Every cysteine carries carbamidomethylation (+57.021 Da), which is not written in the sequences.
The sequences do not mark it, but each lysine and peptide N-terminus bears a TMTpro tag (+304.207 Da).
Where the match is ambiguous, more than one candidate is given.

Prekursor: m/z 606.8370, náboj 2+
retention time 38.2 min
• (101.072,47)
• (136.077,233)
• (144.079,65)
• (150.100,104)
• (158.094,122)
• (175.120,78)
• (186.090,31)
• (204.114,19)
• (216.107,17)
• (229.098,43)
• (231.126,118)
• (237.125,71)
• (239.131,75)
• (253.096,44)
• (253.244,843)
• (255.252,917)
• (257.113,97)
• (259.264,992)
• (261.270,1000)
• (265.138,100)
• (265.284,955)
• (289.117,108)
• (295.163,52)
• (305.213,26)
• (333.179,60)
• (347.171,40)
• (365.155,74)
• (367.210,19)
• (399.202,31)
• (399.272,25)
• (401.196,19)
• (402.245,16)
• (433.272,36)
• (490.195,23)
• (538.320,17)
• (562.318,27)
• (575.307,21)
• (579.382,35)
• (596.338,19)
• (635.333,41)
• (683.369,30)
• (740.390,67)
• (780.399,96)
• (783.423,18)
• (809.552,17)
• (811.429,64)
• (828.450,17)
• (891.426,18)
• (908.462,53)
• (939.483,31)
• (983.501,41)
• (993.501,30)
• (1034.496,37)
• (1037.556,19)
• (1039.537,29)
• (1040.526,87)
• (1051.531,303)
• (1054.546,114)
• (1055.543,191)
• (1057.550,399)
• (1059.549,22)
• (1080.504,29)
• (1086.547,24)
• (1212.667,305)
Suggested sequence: QYSGAQVR
Est. probability: 85%
Alternatives: none of these (15%)
PTMs: only the fixed ones | Molecular formula: C46[13C]7H86N14[15N]2O16 | Explained intensity: 13% | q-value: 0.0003 | Termini: one end was not made by the enzyme | Stretches of unproven order: none
Peak identities:
1212.667: parent
136.077: imm(Y)
158.094: y1-NH3
780.399: y7
175.120: y1
740.390: b4
811.429: b5
101.072: imm(Q)
433.272: b1
939.483: b6
683.369: b3
305.213: whole tag
596.338: b2
402.245: y3

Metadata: Sampled organism(s): Cricetulus griseus. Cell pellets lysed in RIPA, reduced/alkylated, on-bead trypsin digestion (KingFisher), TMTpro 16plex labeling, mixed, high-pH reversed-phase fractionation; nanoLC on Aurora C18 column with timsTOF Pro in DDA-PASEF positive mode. The digesting enzyme was trypsin. Which instrument? timsTOF Pro.